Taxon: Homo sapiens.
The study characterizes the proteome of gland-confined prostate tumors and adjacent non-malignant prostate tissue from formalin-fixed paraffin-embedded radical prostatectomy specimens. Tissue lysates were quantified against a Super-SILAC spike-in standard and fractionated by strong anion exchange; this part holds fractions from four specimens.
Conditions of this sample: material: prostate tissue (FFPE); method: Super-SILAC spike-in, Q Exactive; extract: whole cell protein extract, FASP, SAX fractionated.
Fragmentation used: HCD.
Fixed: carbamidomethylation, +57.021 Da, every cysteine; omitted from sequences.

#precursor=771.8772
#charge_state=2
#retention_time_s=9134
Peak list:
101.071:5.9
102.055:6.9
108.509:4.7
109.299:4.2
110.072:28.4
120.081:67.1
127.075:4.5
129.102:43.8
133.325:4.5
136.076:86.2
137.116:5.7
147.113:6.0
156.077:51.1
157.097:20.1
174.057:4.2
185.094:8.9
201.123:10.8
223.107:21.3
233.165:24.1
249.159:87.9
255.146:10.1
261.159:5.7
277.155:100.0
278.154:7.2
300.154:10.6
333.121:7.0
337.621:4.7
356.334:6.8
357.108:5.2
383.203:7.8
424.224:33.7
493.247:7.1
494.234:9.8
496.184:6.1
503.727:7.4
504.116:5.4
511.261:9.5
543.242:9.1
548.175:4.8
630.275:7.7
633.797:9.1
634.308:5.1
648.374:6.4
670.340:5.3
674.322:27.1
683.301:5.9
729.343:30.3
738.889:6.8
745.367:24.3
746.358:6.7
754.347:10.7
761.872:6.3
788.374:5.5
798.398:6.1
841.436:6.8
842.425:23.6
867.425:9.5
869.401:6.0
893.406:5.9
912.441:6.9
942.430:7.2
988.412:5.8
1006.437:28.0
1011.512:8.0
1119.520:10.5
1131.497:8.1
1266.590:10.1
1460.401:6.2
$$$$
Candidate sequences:
1. YLFLNM[Oxidation]AYQQVH - 99%
PTMs: oxidation on M6
Chemical formula: C72H103N17O19S
Monoisotopic mass: 1541.7337 Da
Precursor mass error: +4.0 ppm
Cleavages seen: 9 of 11
Taxon: Homo sapiens
Residues whose order the peaks leave open: Y1-L2, N5-M6
Ion assignments:
* 156.077 = y1
* 255.146 = y2
* 383.203 = y3
* 511.261 = y4
* 674.322 = y5
* 745.367 = y6
* 1006.437 = y8
* 503.727 = y8 2+
* 1119.520 = y9
* 1266.590 = y10
* 633.797 = y10 2+
* 277.155 = b2
* 424.224 = b3
* 798.398 = b6
* 494.234 = y4-NH3
* 249.159 = a2
* 233.165 = int LF-CO
* 261.159 = int LF
* 333.121 = int NM[Oxidation]A
* 496.184 = int NM[Oxidation]AY
* 101.071 = imm. Q
* 110.072 = imm. H
* 120.081 = imm. F
* 136.076 = imm. Y